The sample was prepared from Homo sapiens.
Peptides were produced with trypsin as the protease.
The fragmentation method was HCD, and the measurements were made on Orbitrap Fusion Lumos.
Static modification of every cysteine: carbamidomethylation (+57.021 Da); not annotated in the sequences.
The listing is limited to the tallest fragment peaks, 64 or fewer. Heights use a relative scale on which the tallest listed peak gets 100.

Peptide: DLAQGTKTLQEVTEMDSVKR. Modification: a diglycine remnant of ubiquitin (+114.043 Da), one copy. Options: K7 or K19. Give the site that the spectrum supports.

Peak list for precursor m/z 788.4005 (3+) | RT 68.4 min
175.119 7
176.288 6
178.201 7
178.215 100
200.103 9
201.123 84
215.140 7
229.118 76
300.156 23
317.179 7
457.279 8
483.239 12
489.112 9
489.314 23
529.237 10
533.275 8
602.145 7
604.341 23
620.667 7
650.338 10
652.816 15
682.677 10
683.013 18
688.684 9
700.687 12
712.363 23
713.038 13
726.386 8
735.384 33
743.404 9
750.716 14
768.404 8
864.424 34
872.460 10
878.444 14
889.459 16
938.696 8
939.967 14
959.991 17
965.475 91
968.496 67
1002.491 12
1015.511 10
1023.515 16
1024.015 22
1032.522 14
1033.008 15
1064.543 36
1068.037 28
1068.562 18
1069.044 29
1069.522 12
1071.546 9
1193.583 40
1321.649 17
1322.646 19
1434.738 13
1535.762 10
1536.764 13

With the modification on K7 there is a fit to y(7)+ at 864.424, y(9)+ at 1064.543 and y(10)+ at 1193.583; with it on K19 there is not. K7 is the modified position, so the peptide reads DLAQGTK(+114.04)TLQEVTEMDSVKR.

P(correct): 0.99
Peak labels: y(1)+ 175.12, int AQ 200.10, a(2)+ 201.12, int TL 215.14, b(2)+ 229.12, b(3)+ 300.16, int K(+114.04)TL 457.28, y(8)++ 483.24, y(4)+ 489.31, y(5)+ 604.34, b(11)++ 650.34, y(11)-NH3++ 652.82, y(17)+++ 688.68, y(18)+++ 712.36, y(6)+ 735.38, y(7)+ 864.42, y(14)++ 889.46, y(16)-NH3++ 959.99, y(8)+ 965.48, y(16)++ 968.50, y(17)-H2O++ 1023.52, y(17)-NH3++ 1024.02, y(17)++ 1032.52, y(9)+ 1064.54, y(18)++ 1068.04, y(10)+ 1193.58, y(11)+ 1321.65, y(11)+ iso1 1322.65, y(12)+ 1434.74, y(13)+ 1535.76, y(13)+ iso1 1536.76